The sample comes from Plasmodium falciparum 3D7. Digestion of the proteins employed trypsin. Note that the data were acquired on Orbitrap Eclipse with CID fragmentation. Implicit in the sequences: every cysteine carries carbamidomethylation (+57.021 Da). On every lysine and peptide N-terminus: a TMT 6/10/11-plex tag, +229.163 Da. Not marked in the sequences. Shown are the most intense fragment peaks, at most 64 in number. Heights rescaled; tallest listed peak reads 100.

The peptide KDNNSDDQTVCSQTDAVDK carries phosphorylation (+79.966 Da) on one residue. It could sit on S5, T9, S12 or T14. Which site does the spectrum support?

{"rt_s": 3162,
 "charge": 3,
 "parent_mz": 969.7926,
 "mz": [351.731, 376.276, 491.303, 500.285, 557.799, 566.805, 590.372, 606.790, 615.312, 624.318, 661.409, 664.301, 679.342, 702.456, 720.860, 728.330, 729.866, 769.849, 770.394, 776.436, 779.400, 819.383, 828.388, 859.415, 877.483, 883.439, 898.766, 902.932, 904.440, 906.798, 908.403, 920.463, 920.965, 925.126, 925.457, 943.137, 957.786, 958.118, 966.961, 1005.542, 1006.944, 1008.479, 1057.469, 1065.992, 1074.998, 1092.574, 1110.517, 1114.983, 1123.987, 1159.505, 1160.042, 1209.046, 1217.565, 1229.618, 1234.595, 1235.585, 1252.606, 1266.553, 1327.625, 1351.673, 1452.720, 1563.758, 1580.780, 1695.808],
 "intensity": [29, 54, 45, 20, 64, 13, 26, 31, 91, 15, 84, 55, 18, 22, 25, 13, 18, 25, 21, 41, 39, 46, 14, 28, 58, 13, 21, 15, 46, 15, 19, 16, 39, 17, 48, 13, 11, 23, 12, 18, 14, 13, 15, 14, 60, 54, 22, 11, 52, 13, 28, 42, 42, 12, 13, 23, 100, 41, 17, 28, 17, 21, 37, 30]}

It is S5, and not T9, that fits b6++ at 606.790, b7++ at 664.301 and y12 at 1580.780. Fits S5, not S12: b7++ at 664.301, y8 at 1092.574 and y9 at 1252.606. For b7++ at 664.301, y6 at 877.483 and y9 at 1252.606, S5 gives a match and placement on T14 gives none. Modified at S5: KDNNS[+79.9663]DDQTVCSQTDAVDK.

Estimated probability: 99%
Ion assignments: {"b2++": 351.731, "y1": 376.276, "y2": 491.303, "b5-H3PO4++": 500.285, "b6-H3PO4++": 557.799, "y3": 590.372, "b6++": 606.790, "b7-H3PO4++": 615.312, "y4": 661.409, "b7++": 664.301, "b8-H3PO4++": 679.342, "b2": 702.456, "b8++": 728.330, "b9-H3PO4++": 729.866, "b9-H2O++": 769.849, "y5": 776.436, "b10-H3PO4++": 779.400, "b10-H2O++": 819.383, "b10++": 828.388, "b11-H3PO4++": 859.415, "y6": 877.483, "b12-H3PO4++": 902.932, "b11++": 908.403, "b13-H3PO4++": 966.961, "y7": 1005.542, "b13-H2O++": 1006.944, "b14-H2O++": 1057.469, "b15-H3PO4++": 1074.998, "y8": 1092.574, "b16-H3PO4++": 1110.517, "b15-H2O++": 1114.983, "b15++": 1123.987, "b16++": 1159.505, "b17-H3PO4++": 1160.042, "b17++": 1209.046, "b18-H3PO4++": 1217.565, "b7-H3PO4": 1229.618, "y9-H2O": 1234.595, "y9-NH3": 1235.585, "y9": 1252.606, "b18++": 1266.553, "y10": 1351.673, "y11": 1452.720, "y12-NH3": 1563.758, "y12": 1580.780, "y13": 1695.808}